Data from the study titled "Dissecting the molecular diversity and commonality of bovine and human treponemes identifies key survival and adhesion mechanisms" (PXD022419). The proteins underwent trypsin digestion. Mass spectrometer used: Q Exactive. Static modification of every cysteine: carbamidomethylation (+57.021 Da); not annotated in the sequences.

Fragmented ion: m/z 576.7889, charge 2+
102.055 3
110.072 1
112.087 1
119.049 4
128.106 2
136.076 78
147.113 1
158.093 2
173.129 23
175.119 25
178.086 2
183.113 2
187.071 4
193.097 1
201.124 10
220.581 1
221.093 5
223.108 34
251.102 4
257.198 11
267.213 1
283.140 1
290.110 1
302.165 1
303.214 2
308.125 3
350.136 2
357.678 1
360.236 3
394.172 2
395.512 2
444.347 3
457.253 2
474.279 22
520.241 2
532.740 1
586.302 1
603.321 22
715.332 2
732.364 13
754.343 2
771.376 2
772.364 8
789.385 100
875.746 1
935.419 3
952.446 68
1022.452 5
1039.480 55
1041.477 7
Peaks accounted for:
y1+: 175.119
y2+: 303.214
y3+: 360.236
y4+: 474.279
y5+: 603.321
y5++: 302.165
y6+: 732.364
y7+: 789.385
y8+: 952.446
y9+: 1039.480
y9++: 520.241
b2+: 201.124
y1-NH3+: 158.093
y4-NH3+: 457.253
y6-NH3+: 715.332
y6-H2O++: 357.678
y7-H2O+: 771.376
y7-NH3+: 772.364
y8-NH3+: 935.419
y9-NH3+: 1022.452
b2-H2O+: 183.113
a2+: 173.129
int(GE): 187.071
int(YG-CO): 193.097
int(YG): 221.093
int(SY-CO): 223.108
int(SY): 251.102
int(SYG): 308.125
int(YGE): 350.136
imm(E): 102.055
imm(R-NH3): 112.087
imm(Y): 136.076
Best match: ISYGEENGKR
Estimated confidence: confident
Error: +5.3 ppm; Cleavages seen: 9 of 9; Protein match: Nucleotidyl transferase domain-containing protein (HMPREF9195_01966, A0AA87TEI5); Order not shown by the fragments: none